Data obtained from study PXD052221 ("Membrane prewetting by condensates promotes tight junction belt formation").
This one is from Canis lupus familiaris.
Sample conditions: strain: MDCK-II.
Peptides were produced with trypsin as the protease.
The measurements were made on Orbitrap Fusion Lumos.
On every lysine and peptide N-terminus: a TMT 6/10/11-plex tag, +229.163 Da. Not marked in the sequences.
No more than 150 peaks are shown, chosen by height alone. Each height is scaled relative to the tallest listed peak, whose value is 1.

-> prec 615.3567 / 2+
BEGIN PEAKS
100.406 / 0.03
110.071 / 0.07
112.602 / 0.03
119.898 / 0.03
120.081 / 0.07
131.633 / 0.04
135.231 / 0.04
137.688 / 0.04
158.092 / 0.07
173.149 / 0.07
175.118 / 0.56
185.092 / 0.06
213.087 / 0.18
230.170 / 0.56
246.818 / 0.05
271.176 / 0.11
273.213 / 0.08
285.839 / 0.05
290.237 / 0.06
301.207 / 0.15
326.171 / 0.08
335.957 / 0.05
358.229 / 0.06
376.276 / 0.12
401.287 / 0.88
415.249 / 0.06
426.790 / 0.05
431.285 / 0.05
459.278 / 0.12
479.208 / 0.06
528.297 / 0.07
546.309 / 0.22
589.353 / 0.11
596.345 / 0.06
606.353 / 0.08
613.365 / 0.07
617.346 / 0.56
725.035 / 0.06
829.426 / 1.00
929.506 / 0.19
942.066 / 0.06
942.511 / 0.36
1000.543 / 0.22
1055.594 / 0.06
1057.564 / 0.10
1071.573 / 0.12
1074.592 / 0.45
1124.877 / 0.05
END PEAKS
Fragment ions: 175.118: y1 +R; 401.287: y3 +LL; 613.365: y5 +PD; 929.506: y9; 301.207: b1 +A; 358.229: b2 +G; 459.278: b3 +T; 546.309: b4 +S; 617.346: b5 +A; 829.426: b7 +PD; 942.511: b8 +L; 1055.594: b9 +L; 158.092: y1-NH3; 271.176: y2-NH3; 596.345: y5-NH3; 528.297: b4-H2O; 273.213: a1; 431.285: a3; 589.353: a5; 606.353: p-H2O^2; 185.092: int. PD-CO; 213.087: int. PD; 326.171: int. PDL; 230.170: cleaved tag
Peptide call: AGTSAPDLLR
Estimated probability: 99%
Modified residues: only the fixed ones
Chemical formula: C50[13C]4H93N14[15N]O17
Monoisotopic mass: 1228.6978 Da
Matched intensity: 74%
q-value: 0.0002
Protein match: Nuclear factor NF-kappa-B p100 subunit (NFKB2, A0A8P0SF42)
Residues: 570-579
Neutral mass: 1228.699 Da